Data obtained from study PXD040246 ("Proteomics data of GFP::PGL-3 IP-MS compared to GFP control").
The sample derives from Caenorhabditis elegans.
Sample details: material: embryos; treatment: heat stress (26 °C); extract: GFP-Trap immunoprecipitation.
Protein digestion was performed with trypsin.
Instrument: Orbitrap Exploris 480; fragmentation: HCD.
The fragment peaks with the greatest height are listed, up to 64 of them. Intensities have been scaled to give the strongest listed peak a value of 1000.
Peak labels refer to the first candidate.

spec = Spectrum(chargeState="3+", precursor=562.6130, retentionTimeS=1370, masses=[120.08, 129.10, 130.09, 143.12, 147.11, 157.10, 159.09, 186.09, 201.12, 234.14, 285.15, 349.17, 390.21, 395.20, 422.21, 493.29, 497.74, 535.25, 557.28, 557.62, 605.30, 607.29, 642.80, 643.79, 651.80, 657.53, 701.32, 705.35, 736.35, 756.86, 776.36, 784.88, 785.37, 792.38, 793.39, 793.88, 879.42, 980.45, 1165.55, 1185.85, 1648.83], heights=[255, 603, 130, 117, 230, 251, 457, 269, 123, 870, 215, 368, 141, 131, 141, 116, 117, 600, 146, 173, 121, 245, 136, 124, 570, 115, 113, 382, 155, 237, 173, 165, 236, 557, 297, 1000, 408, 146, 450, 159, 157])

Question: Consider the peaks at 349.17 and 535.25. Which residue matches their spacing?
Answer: The peaks are 186.08 apart, matching tryptophan (W) with residue mass 186.08.

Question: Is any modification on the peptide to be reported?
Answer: No reportable modification.

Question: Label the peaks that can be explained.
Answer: 147.11 (y1 +K), 234.14 (y2 +S), 349.17 (y3 +D), 535.25 (y4 +W), 705.35 (y6 +GL), 792.38 (y7 +S), 879.42 (y8 +S), 980.45 (y9 +T), 1165.55 (y11 +GQ), 651.80 (y12^2 +H), 793.88 (y15^2 +GQV), 157.10 (b2 +VG), 285.15 (b3 +Q), 130.09 (y1-NH3), 642.80 (y12-H2O^2), 756.86 (y14-NH3^2), 784.88 (y15-H2O^2), 785.37 (y15-NH3^2), 395.20 (b8-H2O^2), 129.10 (a2), 186.09 (GQ internal), 159.09 (immonium W)

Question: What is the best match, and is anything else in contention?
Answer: VGQVHGQTSSGLWDSK - secure, 99%

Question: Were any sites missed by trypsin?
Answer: Zero.

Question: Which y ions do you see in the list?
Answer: y1, y2, y3, y4, y6, y7, y8, y9, y11, y12 and y15.